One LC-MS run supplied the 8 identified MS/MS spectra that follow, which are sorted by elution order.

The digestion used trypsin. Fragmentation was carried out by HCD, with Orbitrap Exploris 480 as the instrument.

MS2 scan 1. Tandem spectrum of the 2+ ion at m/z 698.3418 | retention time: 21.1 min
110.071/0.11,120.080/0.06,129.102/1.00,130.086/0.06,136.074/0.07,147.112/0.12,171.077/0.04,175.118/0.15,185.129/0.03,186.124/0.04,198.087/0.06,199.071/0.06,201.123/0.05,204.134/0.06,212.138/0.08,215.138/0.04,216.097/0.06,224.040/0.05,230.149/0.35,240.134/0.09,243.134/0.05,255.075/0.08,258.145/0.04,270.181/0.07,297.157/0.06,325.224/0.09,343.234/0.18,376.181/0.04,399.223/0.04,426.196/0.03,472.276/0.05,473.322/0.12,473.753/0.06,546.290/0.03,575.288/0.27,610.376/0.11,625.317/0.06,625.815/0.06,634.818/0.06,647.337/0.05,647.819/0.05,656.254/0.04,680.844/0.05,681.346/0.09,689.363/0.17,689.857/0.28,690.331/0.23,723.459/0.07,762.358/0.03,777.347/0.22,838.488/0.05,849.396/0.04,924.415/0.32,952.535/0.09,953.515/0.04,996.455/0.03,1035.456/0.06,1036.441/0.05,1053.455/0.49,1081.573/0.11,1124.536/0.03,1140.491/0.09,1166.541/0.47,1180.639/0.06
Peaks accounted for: 120.080 [immonium F] | 175.118 [y1] | 212.138 [b2-H2O] | 215.138 [int. IE-CO] | 230.149 [b2] | 243.134 [int. IE] | 325.224 [b3-H2O] | 343.234 [b3] | 472.276 [b4] | 575.288 [y5] | 647.819 [y11 2+] | 777.347 [y7] | 924.415 [y8] | 1035.456 [y9-H2O] | 1053.455 [y9] | 1166.541 [y10]
Top candidate: TKIEFSN[Deamidated]GNQTR (prob. 98%)
Formula: C58H94N18O22
Bonds covered: 7 of 11

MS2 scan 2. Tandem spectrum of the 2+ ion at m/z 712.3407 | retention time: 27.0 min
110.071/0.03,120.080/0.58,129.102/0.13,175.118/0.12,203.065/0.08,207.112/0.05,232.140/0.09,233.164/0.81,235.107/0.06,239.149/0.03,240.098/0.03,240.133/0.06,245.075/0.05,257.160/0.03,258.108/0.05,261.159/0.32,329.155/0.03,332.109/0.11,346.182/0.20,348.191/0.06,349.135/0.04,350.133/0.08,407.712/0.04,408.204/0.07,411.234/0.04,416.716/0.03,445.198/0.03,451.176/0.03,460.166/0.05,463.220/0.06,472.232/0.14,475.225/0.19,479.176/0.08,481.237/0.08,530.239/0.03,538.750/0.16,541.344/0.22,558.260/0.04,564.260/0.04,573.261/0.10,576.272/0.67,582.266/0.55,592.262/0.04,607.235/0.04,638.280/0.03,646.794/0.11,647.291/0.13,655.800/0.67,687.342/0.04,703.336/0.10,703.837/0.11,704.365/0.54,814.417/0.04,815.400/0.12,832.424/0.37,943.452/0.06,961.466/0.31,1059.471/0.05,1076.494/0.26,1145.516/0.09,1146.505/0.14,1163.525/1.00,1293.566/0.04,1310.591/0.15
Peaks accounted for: 120.080 [immonium F] | 175.118 [y1] | 203.065 [int. SD] | 207.112 [int. FS-CO] | 232.140 [y2] | 233.164 [a2] | 235.107 [int. FS] | 240.098 [int. EQ-H2O] | 245.075 [int. DE] | 257.160 [int. QK] | 258.108 [int. EQ] | 261.159 [b2] | 329.155 [y3-NH3] | 332.109 [int. SDE] | 346.182 [y3] | 348.191 [b3] | 350.133 [int. FSD] | 407.712 [y7-H2O 2+] | 408.204 [y7-NH3 2+] | 416.716 [y7 2+] | 460.166 [int. SDEQ] | 463.220 [b4] | 472.232 [y8-H2O 2+] | 475.225 [y4] | 479.176 [int. FSDE] | 481.237 [y8 2+] | 530.239 [y9-NH3 2+] | 538.750 [y9 2+] | 558.260 [y5-H2O] | 573.261 [y10-H2O 2+] | 576.272 [y5] | 582.266 [y10 2+] | 592.262 [b5] | 646.794 [y11-H2O 2+] | 647.291 [y11-NH3 2+] | 655.800 [y11 2+] | 687.342 [y6-NH3] | 703.336 [precursor-H2O 2+] | 703.837 [precursor-H2O 2+ iso1] | 704.365 [y6] | 814.417 [y7-H2O] | 815.400 [y7-NH3] | 832.424 [y7] | 943.452 [y8-H2O] | 961.466 [y8] | 1059.471 [y9-NH3] | 1076.494 [y9] | 1145.516 [y10-H2O] | 1146.505 [y10-NH3] | 1163.525 [y10] | 1293.566 [y11-NH3] | 1310.591 [y11]
Top candidate: IFSDEQKTENGR (prob. 99%)
Formula: C59H94N18O23
Bonds covered: 11 of 11

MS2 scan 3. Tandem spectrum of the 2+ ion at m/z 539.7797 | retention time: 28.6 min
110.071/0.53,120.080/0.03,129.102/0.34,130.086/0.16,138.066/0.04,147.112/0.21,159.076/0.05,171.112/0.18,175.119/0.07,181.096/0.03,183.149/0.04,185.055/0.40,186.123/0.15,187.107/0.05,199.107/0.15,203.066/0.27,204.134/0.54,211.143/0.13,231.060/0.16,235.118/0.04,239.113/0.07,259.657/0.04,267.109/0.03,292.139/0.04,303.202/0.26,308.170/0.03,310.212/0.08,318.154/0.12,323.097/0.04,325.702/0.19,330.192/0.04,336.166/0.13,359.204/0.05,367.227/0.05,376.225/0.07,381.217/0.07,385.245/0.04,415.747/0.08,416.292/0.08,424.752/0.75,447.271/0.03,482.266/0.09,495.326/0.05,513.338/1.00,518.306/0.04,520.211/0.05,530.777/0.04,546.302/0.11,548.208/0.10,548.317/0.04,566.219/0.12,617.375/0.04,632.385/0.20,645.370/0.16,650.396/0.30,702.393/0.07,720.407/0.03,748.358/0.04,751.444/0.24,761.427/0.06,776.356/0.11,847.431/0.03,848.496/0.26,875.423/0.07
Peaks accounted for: 110.071 [immonium H] | 129.102 [y1-H2O] | 130.086 [y1-NH3] | 147.112 [y1] | 171.112 [int. PT-CO] | 181.096 [int. PT-H2O] | 183.149 [int. PL-CO] | 186.123 [y2-H2O] | 187.107 [y2-NH3] | 199.107 [int. PT] | 203.066 [a2] | 204.134 [y2] | 211.143 [int. PL] | 231.060 [b2] | 235.118 [int. HP] | 239.113 [int. TH] | 303.202 [y3] | 310.212 [int. PLV] | 318.154 [int. PTH-H2O] | 325.702 [y6 2+] | 336.166 [int. PTH] | 376.225 [y7 2+] | 415.747 [y8-H2O 2+] | 424.752 [y8 2+] | 447.271 [int. HPLV] | 482.266 [y9 2+] | 513.338 [y5] | 530.777 [precursor-H2O 2+] | 546.302 [int. PTHPL] | 548.208 [b5-H2O] | 566.219 [b5] | 645.370 [int. PTHPLV] | 650.396 [y6] | 748.358 [a7] | 751.444 [y7] | 776.356 [b7] | 847.431 [a8] | 848.496 [y8] | 875.423 [b8]
Top candidate: DDPTHPLVGK (prob. 99%)
Formula: C47H75N13O16
Bonds covered: 8 of 9

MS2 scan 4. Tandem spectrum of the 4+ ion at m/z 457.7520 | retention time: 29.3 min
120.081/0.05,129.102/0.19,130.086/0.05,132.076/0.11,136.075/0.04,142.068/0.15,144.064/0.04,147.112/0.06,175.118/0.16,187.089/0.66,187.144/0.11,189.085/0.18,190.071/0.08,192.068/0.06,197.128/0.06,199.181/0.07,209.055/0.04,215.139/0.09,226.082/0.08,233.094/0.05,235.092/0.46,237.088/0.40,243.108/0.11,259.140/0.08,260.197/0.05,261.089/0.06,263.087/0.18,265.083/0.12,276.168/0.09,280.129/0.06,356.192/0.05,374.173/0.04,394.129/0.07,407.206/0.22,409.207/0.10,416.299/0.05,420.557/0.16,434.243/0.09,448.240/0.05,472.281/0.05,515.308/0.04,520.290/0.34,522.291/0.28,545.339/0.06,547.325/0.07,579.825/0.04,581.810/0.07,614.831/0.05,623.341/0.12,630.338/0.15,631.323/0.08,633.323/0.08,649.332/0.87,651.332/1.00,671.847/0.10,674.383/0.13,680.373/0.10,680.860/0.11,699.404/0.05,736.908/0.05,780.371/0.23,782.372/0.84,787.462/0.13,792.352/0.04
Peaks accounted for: 129.102 [y1-H2O] | 130.086 [y1-NH3] | 147.112 [y1] | 226.082 [b2-NH3] | 243.108 [b2] | 356.192 [b3] | 416.299 [y3] | 515.308 [y8 2+] | 545.339 [y4] | 579.825 [y9 2+] | 614.831 [y10-NH3 2+] | 623.341 [y10 2+] | 633.323 [b11-H2O 2+] | 671.847 [y11-NH3 2+] | 674.383 [y5] | 680.373 [y11 2+] | 736.908 [y12 2+] | 782.372 [b7-NH3] | 787.462 [y6]
Top candidate: NQILNSENKLQ[Deamidated]ELRK (prob. 98%)
Formula: C77H134N24O27
Bonds covered: 11 of 14

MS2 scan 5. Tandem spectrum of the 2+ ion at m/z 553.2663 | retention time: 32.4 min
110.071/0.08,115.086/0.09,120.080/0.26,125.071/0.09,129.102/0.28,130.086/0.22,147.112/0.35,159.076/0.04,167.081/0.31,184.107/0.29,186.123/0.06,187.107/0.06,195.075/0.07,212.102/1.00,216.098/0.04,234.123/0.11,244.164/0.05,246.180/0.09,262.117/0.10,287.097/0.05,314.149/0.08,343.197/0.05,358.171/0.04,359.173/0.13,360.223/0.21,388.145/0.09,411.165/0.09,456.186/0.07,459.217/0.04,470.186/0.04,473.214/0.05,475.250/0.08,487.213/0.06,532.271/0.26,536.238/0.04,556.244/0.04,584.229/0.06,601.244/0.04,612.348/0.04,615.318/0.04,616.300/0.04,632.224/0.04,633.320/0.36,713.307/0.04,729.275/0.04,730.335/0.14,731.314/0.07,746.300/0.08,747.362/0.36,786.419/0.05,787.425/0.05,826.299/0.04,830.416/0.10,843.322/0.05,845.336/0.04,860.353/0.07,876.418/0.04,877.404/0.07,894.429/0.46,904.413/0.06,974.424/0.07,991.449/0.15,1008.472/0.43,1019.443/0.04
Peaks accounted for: 120.080 [immonium F] | 129.102 [y1-H2O] | 130.086 [y1-NH3] | 147.112 [y1] | 159.076 [int. TG] | 184.107 [a2] | 195.075 [b2-NH3] | 212.102 [b2] | 216.098 [int. NT] | 234.123 [int. NF-CO] | 246.180 [y2] | 262.117 [int. NF] | 287.097 [int. GDN] | 343.197 [y3-NH3] | 359.173 [b3] | 360.223 [y3] | 388.145 [int. NTGD] | 456.186 [b4-NH3] | 473.214 [b4] | 475.250 [y4] | 532.271 [y5] | 633.320 [y6] | 729.275 [b7-NH3] | 730.335 [y7-NH3] | 747.362 [y7] | 843.322 [b8-NH3] | 860.353 [b8] | 876.418 [y8-H2O] | 877.404 [y8-NH3] | 894.429 [y8] | 991.449 [y9-NH3] | 1008.472 [y9]
Top candidate: PNFNTGDNVK (prob. 99%)
Formula: C47H72N14O17
Bonds covered: 9 of 9

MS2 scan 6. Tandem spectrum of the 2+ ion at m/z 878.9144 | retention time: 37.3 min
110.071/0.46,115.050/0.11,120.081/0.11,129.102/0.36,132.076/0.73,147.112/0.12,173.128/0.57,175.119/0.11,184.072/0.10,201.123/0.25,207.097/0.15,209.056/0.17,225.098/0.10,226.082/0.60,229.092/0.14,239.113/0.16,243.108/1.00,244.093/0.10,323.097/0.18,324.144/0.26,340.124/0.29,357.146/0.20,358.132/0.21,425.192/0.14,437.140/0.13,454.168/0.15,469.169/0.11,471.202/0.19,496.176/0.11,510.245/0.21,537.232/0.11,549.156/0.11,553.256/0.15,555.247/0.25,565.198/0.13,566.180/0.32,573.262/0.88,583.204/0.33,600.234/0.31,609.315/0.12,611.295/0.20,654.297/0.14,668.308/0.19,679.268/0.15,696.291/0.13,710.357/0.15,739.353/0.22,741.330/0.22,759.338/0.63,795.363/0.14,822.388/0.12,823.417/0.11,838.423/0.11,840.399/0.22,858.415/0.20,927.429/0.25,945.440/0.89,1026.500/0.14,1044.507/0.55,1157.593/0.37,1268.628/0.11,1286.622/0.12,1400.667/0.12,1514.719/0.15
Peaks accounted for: 110.071 [immonium H] | 207.097 [y2] | 225.098 [b2-H2O] | 226.082 [b2-NH3] | 229.092 [int. NN] | 239.113 [int. HT] | 243.108 [b2] | 244.093 [int. NE] | 324.144 [int. WH] | 340.124 [b3-NH3] | 357.146 [b3] | 358.132 [int. NNE] | 425.192 [int. WHT] | 454.168 [b4-NH3] | 510.245 [int. SVWH] | 555.247 [y6-H2O] | 573.262 [y6] | 583.204 [b5-NH3] | 600.234 [b5] | 696.291 [b6-NH3] | 741.330 [y7-H2O] | 759.338 [y7] | 795.363 [b7-NH3] | 840.399 [y8-H2O] | 858.415 [y8] | 927.429 [y9-H2O] | 945.440 [y9] | 1026.500 [y10-H2O] | 1044.507 [y10] | 1157.593 [y11] | 1268.628 [y12-H2O] | 1286.622 [y12] | 1400.667 [y13] | 1514.719 [y14]
Top candidate: NQNNELVSVWHTGATS (prob. 99%)
Formula: C74H113N23O27
Bonds covered: 10 of 15

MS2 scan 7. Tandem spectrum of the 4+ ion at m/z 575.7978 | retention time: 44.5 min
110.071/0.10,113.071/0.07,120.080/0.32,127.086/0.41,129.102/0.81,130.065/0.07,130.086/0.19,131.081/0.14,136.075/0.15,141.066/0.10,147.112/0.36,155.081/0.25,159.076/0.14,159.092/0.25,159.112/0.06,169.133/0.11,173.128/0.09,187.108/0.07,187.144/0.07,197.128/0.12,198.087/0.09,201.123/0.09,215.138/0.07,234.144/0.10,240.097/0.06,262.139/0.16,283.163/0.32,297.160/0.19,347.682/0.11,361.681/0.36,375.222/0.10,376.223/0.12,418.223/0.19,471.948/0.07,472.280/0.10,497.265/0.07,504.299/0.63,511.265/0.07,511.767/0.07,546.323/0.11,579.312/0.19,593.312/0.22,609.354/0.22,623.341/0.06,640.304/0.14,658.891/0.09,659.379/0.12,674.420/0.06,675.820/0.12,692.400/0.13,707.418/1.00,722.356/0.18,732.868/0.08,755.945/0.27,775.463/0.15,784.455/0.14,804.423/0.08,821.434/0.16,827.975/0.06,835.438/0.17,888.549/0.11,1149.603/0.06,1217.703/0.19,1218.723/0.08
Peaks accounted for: 110.071 [immonium H] | 120.080 [immonium F] | 127.086 [b2-NH3 2+] | 129.102 [y1-H2O] | 130.086 [y1-NH3] | 147.112 [y1] | 159.092 [immonium W] | 262.139 [y2] | 297.160 [b5 2+] | 361.681 [b6 2+] | 375.222 [y3] | 418.223 [b7 2+] | 511.265 [b8 2+] | 511.767 [b8 2+ iso1] | 579.312 [y5] | 593.312 [b5] | 640.304 [b10 2+] | 675.820 [b11 2+] | 692.400 [y6] | 722.356 [b6] | 732.868 [y12 2+] | 821.434 [y7] | 835.438 [b7] | 1149.603 [y10]
Top candidate: IREGHELWEEAKELGFLDK selected as M+1 (prob. 99%)
Formula: C104H159N27O32
Bonds covered: 13 of 18

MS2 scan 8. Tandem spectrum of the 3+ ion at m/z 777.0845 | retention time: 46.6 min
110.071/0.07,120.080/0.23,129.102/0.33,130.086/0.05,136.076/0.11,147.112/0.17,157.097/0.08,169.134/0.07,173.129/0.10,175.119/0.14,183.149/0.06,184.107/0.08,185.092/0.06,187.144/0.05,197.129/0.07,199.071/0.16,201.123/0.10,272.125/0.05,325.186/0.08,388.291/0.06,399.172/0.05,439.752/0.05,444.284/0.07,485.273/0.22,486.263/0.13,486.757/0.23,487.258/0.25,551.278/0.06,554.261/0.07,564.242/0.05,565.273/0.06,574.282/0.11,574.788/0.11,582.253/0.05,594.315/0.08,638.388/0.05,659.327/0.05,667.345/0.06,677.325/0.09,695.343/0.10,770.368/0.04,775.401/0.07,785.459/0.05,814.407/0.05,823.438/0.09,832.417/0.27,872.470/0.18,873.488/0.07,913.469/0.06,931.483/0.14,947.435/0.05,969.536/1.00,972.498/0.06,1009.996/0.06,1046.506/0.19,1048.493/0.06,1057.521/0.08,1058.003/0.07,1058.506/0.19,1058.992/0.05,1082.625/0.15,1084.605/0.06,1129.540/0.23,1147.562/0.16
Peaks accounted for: 120.080 [immonium F] | 129.102 [y1-H2O] | 130.086 [y1-NH3] | 136.076 [immonium Y] | 147.112 [y1] | 157.097 [int. GV] | 169.134 [a2] | 173.129 [int. TV-CO] | 185.092 [int. PS] | 197.129 [b2] | 201.123 [int. TV] | 272.125 [int. GVD] | 325.186 [int. PIN] | 388.291 [y3] | 485.273 [y8 2+] | 582.253 [int. PSFSY] | 594.315 [b6-H2O] | 638.388 [y5] | 695.343 [int. PSFSYL] | 775.401 [b7] | 785.459 [y6] | 814.407 [b8-H2O] | 832.417 [b8] | 913.469 [b9-H2O] | 931.483 [b9] | 969.536 [y8] | 1046.506 [b10] | 1082.625 [y9] | 1129.540 [b11-H2O] | 1147.562 [b11]
Top candidate: VPINSTYGVDTVIPSFSYLKK selected as M+1 (prob. 95%)
Formula: C109H170N24O32
Bonds covered: 12 of 20